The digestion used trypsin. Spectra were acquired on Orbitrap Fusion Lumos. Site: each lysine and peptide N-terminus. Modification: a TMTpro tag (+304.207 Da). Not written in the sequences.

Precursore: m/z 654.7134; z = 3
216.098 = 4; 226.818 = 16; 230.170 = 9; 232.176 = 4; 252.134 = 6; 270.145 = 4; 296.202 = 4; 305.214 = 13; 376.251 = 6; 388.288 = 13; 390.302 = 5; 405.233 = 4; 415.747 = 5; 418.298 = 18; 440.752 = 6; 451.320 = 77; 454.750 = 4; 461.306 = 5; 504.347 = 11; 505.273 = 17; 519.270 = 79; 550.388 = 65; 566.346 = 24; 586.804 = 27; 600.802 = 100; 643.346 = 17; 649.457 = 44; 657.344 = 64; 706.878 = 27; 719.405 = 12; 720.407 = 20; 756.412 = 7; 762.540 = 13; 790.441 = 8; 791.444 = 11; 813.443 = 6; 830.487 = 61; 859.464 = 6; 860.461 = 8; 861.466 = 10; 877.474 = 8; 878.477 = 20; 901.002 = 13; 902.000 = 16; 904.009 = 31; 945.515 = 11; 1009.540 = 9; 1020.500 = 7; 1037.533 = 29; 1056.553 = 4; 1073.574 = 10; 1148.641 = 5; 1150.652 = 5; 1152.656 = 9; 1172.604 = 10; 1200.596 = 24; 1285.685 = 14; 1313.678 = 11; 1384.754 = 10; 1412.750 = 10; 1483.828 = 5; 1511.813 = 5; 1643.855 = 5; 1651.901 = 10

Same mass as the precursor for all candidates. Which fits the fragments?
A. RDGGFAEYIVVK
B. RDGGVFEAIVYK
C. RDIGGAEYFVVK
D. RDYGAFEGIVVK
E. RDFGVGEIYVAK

Which one? A, RDGGFAEYIVVK.

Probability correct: 0.99
Fragment ions: {"y1": 451.320, "y2": 550.388, "y3": 649.457, "y4": 762.540, "b6(2+)": 454.750, "b7": 1037.533, "b7(2+)": 519.270, "b8": 1200.596, "b8(2+)": 600.802, "b9": 1313.678, "b9(2+)": 657.344, "b10": 1412.750, "b10(2+)": 706.878, "b11": 1511.813, "b11(2+)": 756.412, "b7-17": 1020.500, "a7": 1009.540, "a8": 1172.604, "a9": 1285.685, "a10": 1384.754, "a11": 1483.828, "tag ion": 305.214}